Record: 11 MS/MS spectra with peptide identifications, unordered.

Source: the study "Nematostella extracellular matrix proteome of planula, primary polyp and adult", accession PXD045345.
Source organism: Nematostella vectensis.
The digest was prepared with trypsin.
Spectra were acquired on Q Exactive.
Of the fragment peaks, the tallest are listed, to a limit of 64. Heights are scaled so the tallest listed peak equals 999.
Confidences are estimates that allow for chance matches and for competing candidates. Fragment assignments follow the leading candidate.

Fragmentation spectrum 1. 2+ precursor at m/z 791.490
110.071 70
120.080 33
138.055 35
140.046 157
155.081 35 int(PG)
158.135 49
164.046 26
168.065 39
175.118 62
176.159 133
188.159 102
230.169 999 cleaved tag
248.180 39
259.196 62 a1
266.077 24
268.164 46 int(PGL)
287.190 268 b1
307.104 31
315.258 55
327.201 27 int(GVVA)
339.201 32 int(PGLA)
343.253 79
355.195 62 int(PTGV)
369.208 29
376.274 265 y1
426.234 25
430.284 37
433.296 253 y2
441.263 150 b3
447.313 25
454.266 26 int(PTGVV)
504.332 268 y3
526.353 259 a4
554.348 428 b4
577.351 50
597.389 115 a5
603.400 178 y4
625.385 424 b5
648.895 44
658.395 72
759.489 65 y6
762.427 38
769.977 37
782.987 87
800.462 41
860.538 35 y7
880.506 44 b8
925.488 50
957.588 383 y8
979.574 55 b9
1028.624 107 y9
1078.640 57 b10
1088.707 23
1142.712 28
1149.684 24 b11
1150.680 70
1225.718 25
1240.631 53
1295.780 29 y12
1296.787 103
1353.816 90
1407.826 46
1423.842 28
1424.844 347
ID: [TMT6plex]-GPGLAPTGVVAGK[TMT6plex] 99%

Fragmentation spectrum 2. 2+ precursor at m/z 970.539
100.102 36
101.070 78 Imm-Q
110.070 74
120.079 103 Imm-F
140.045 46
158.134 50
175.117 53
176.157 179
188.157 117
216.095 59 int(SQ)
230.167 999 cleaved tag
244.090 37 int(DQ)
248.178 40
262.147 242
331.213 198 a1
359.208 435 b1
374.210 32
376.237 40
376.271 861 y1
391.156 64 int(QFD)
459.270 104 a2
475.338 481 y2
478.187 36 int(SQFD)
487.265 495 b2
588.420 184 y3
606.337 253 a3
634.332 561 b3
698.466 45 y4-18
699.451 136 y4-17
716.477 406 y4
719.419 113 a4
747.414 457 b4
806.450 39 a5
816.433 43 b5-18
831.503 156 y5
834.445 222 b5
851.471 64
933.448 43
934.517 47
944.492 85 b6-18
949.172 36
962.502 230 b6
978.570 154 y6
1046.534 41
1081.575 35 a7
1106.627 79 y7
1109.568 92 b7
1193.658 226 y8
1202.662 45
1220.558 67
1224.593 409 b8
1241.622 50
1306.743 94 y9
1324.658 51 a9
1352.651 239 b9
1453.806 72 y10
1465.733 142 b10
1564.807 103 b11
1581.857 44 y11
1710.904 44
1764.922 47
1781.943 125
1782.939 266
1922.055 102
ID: [TMT6plex]-EQFLSQFDQIVK[TMT6plex] 99%

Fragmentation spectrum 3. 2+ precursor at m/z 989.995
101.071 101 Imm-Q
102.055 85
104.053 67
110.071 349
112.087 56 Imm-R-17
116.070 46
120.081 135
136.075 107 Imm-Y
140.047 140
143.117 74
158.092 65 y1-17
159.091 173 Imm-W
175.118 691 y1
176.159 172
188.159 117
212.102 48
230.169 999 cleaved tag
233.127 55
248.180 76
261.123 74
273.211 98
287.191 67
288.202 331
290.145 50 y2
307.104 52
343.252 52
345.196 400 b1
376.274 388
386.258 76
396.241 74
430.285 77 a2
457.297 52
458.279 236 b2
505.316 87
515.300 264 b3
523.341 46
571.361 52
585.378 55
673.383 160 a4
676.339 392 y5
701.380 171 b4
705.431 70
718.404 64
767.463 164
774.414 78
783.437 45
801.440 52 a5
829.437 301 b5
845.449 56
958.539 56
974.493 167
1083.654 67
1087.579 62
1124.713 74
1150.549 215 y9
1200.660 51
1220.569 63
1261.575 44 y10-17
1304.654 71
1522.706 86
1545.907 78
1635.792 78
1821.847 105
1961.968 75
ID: [TMT6plex]-DLGWQPYVDSWLDR 99%

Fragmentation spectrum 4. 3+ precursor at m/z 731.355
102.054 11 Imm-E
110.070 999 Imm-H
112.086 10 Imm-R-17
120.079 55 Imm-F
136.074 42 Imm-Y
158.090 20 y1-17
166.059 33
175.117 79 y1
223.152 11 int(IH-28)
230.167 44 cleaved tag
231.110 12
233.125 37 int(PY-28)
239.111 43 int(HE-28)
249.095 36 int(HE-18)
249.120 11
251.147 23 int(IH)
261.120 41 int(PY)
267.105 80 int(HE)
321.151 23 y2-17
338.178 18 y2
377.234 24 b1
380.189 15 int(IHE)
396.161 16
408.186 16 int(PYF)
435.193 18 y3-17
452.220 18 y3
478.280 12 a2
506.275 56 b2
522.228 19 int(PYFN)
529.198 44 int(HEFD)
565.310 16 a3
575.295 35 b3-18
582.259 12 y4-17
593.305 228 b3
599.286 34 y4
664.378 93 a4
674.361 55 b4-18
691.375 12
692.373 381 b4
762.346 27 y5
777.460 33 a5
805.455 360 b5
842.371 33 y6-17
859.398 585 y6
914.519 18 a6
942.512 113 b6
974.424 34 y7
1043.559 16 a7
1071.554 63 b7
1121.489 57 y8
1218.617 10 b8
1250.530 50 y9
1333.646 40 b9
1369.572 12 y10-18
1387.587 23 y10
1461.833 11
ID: [TMT6plex]-FESVIHEFDPYFNYR 99%

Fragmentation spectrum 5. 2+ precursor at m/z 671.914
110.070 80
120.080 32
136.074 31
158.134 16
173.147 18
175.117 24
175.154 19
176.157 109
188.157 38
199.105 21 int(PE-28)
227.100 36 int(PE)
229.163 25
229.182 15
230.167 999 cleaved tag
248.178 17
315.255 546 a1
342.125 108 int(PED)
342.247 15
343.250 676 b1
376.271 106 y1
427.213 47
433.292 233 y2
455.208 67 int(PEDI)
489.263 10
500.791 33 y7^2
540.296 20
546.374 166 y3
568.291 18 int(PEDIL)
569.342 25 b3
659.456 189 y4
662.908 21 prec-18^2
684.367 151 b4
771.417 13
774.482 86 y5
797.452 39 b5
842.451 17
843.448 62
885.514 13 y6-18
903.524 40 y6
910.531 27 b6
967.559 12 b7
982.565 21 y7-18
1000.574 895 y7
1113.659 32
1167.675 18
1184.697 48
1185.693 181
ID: [TMT6plex]-IPEDILGK[TMT6plex] 99%

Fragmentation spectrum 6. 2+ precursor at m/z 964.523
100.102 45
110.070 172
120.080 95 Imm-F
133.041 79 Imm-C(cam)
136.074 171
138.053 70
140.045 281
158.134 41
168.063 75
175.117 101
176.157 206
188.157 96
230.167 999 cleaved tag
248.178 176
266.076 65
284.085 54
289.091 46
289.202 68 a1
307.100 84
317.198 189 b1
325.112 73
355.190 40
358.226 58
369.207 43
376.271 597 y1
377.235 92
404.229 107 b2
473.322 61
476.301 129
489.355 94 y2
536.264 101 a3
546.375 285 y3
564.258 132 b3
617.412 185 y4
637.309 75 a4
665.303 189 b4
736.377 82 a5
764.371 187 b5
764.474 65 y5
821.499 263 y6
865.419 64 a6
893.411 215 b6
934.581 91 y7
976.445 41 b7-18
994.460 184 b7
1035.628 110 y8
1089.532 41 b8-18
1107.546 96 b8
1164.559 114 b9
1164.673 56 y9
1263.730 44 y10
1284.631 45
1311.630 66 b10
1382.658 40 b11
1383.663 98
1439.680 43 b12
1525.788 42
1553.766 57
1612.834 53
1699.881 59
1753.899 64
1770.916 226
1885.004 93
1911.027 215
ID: [TMT6plex]-SSC[Carbamidomethyl]TVETLGFAGIK[TMT6plex] 99%

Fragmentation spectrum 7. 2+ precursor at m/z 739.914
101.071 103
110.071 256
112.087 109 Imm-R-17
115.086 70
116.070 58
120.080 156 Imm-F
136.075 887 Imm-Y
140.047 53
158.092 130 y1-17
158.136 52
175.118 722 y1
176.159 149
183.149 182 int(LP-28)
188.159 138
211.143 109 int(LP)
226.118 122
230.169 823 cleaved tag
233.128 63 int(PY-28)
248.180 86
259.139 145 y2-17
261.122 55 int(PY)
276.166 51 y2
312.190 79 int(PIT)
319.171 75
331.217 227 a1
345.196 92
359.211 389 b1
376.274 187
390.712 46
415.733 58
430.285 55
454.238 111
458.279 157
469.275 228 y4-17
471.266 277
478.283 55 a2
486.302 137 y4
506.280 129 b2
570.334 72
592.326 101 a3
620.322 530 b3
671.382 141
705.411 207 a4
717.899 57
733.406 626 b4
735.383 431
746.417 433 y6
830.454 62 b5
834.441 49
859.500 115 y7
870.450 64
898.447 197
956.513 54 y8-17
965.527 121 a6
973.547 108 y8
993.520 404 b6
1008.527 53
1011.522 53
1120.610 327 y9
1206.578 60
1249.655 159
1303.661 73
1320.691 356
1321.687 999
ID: [TMT6plex]-EFNLPYPITR 99%

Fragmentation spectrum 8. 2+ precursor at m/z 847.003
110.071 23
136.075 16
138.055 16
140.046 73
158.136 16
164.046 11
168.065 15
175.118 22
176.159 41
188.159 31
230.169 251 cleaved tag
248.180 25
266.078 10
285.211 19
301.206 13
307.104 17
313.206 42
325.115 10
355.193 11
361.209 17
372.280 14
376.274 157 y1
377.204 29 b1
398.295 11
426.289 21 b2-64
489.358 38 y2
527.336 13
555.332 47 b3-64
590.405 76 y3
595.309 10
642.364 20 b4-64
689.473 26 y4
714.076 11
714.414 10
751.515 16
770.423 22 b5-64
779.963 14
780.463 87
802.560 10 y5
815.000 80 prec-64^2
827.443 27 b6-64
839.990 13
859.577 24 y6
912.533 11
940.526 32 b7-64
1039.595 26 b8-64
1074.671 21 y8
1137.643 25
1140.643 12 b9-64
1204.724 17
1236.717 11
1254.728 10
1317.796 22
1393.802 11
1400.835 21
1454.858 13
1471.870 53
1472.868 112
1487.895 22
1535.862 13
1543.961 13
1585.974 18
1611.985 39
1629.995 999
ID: [TMT6plex]-M[Oxidation]LESQGLVTIK[TMT6plex] 90%

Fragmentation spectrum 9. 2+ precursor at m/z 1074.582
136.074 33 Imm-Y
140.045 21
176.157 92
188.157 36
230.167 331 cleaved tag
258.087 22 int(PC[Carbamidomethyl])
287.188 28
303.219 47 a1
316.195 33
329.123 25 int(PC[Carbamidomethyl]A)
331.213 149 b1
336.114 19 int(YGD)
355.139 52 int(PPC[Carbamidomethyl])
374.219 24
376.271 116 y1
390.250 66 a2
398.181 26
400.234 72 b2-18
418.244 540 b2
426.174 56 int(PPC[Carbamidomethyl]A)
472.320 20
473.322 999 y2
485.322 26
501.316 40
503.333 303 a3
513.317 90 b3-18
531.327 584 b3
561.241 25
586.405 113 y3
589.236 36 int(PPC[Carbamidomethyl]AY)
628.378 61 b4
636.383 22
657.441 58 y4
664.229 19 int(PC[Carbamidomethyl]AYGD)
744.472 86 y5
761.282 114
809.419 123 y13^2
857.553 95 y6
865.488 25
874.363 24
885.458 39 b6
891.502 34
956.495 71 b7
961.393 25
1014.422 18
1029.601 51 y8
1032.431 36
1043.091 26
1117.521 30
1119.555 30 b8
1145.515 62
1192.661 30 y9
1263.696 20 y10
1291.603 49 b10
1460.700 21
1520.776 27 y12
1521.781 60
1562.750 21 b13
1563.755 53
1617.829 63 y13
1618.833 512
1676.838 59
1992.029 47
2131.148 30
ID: [TMT6plex]-TSLPPC[Carbamidomethyl]AYGDLSALPK[TMT6plex] 99%

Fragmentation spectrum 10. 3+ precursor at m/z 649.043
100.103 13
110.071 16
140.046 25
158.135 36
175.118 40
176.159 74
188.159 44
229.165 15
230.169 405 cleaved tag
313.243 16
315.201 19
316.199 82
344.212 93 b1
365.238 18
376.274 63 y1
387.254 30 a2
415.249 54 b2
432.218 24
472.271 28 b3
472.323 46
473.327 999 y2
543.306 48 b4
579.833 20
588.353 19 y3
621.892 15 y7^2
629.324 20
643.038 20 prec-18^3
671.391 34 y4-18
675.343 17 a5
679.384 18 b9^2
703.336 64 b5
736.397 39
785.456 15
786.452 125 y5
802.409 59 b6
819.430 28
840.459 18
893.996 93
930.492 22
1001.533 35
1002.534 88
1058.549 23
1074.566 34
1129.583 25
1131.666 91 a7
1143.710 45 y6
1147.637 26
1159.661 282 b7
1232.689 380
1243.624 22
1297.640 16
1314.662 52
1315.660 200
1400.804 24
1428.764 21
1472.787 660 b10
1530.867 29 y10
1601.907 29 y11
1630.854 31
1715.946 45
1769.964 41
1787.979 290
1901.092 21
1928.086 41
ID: [TMT6plex]-NAGAC[Carbamidomethyl]VK[TMT6plex]PTDPK[TMT6plex] 99%

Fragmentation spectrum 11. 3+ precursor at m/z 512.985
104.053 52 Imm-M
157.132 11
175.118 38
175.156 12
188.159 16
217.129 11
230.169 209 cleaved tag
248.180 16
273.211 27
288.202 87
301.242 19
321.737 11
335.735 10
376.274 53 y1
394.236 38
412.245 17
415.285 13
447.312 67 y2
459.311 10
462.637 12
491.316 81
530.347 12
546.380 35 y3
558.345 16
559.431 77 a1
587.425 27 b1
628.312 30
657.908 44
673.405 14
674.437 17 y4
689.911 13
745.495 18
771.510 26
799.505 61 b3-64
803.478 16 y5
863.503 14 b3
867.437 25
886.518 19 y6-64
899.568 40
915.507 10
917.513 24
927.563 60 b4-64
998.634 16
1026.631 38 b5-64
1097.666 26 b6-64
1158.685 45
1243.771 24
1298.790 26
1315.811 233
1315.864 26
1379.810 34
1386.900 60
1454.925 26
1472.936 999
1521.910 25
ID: [TMT6plex]-K[TMT6plex]M[Oxidation]EQVAK[TMT6plex] 90%